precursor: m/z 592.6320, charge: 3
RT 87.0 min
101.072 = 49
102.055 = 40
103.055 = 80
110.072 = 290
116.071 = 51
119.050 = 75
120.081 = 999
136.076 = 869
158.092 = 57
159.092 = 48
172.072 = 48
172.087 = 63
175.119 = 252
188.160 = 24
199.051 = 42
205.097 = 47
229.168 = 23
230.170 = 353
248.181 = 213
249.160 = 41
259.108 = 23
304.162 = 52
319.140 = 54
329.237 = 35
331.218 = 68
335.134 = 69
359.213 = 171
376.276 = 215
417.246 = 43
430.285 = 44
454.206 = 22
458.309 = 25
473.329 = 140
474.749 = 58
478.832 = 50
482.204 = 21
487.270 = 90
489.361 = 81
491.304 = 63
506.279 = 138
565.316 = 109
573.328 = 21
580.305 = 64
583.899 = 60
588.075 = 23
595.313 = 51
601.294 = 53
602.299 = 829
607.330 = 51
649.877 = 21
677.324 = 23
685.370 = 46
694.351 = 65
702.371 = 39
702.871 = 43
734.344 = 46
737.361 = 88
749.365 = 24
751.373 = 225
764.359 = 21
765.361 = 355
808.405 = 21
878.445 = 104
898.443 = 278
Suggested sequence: [TMT6plex]-EQDYIFGNYIER
Match probability: 99%
Mods: a TMT 6/10/11-plex tag on the N-terminus
Calculated mass: 1774.8729 Da
Bonds covered: 11 of 11
Protein's organism: Felis catus
Assignments: y1 at 175.119, y2 at 304.162, y3 at 417.246, y4 at 580.305, y5 at 694.351, y6 at 751.373, y7 at 898.443, b1 at 359.213, b2 at 487.270, b3 at 602.299, b4 at 765.361, b5 at 878.445, y1-NH3 at 158.092, y5-NH3 at 677.324, y6-NH3 at 734.344, a1 at 331.218, int GN at 172.072, int FG at 205.097, int FGN at 319.140, int GNY at 335.134, int FGNY at 482.204, immonium Q at 101.072, immonium E at 102.055, immonium F at 120.081, immonium Y at 136.076, intact tag at 230.170

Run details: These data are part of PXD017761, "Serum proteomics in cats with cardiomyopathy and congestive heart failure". Species sampled: Felis catus. Sample conditions: material: serum. Cleavage enzyme: trypsin. Run on Q Exactive.